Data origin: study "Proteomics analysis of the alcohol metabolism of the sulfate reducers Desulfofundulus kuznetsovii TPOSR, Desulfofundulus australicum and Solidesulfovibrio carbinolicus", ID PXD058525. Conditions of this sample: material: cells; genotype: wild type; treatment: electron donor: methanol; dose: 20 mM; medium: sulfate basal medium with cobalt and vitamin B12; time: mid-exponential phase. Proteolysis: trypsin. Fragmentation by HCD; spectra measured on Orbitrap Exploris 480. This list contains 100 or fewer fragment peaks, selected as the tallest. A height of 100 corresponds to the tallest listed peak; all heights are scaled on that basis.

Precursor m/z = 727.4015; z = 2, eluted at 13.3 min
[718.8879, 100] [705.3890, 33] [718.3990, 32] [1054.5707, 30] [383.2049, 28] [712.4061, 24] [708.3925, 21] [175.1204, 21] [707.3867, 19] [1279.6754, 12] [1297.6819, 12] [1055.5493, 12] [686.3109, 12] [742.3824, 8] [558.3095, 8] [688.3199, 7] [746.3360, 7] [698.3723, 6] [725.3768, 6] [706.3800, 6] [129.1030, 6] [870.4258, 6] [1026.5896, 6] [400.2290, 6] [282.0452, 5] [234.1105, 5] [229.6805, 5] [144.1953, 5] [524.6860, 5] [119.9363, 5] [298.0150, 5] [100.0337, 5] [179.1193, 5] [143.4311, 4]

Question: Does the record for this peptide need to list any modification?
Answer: No modification to report.

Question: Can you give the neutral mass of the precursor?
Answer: 1452.788 Da, which is the difference m/z − 1.00728 multiplied by 2.

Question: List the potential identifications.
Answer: RGSVALGAPSGTPQR 0.99

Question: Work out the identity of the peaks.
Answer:
y(1)+	175.12
b(4)-NH3+	383.20
b(4)+	400.23
y(5)+	558.31
b(8)+	712.41
precursor-H2O++	718.40
precursor-NH3++	718.89
y(7)+	742.38
y(9)+	870.43
b(12)+	1054.57
b(14)+	1279.68
y(14)+	1297.68

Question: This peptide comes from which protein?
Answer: Uncharacterized protein (C3Y92_18280, A0A4P6HUC5, Solidesulfovibrio carbinolicus), residues 143 to 157.

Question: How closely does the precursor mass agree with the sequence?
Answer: A theoretical m/z of 727.3971 puts the error at +6.0 ppm.